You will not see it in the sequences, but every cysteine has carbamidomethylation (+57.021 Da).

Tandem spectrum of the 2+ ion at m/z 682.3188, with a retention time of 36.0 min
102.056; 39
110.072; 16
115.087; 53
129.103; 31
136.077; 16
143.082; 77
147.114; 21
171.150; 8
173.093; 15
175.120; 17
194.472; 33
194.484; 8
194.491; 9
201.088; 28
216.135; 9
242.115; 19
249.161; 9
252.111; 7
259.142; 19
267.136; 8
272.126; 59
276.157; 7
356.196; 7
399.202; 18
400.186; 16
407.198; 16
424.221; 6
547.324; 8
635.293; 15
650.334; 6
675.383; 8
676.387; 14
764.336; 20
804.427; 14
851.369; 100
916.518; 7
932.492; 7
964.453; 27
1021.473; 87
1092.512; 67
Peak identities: 147.114 [y1]; 276.157 [y2]; 635.293 [y5]; 764.336 [y6]; 851.369 [y7]; 964.453 [y8]; 1021.473 [y9]; 1092.512 [y10]; 143.082 [b2]; 272.126 [b3]; 400.186 [b5]; 129.103 [y1-H2O]; 115.087 [a2]; 173.093 [int AE-CO]; 201.088 [int AE]; 102.056 [E immonium]
Putative peptide: AAEAGLSEEETQ[Deamidated]K, 99%
Modified residues: deamidation on Q12; Chemical formula: C55H90N14O26; Monoisotopic mass: 1362.6151 Da; Share of listed intensity explained: 70%; Taxon: Homo sapiens; Neutral mass: 1362.623 Da

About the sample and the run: The material is from Homo sapiens. Recorded for this sample: material: saliva; clinical group: healthy. Ions fragmented via HCD.